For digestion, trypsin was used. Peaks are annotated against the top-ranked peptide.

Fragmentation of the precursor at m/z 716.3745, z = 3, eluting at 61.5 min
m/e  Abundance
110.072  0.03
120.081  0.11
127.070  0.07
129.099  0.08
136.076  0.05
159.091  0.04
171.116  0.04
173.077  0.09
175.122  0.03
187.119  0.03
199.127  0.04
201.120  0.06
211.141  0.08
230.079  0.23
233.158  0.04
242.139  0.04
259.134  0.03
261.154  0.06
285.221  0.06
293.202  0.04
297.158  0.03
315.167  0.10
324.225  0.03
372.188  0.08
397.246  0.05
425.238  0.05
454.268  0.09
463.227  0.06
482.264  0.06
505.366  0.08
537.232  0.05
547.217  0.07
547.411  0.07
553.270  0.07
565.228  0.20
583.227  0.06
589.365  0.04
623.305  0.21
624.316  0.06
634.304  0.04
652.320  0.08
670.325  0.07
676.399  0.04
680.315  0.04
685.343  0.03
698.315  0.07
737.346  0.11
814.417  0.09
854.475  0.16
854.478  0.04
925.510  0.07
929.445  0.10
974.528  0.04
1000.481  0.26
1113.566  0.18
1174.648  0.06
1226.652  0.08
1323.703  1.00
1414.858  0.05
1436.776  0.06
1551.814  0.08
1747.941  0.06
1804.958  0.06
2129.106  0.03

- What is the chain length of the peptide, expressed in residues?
  Residues: 21.

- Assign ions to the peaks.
  110.07 imm H, 175.12 y1, 230.08 b3, 425.24 int(PVDI), 814.42 y7, 929.45 y8, 1000.48 y9, 1113.57 y10, 1226.65 y11, 1323.70 y12, 1436.78 y13, 1551.81 y14, 1747.94 y16, 1804.96 y17

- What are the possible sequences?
  DGGLGPVDIPLIADTNHSLSR
Chance of being right: 99%
Alternatives: none

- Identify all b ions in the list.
  b3.

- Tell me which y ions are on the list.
  y1, y7, y8, y9, y10, y11, y12, y13, y14, y16 and y17.

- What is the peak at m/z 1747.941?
  You are looking at y16 at m/z 1747.941, which corresponds to the last 16 residues (PVDIPLIADTNHSLSR), charge 1+.

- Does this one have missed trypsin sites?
  No missed cleavages.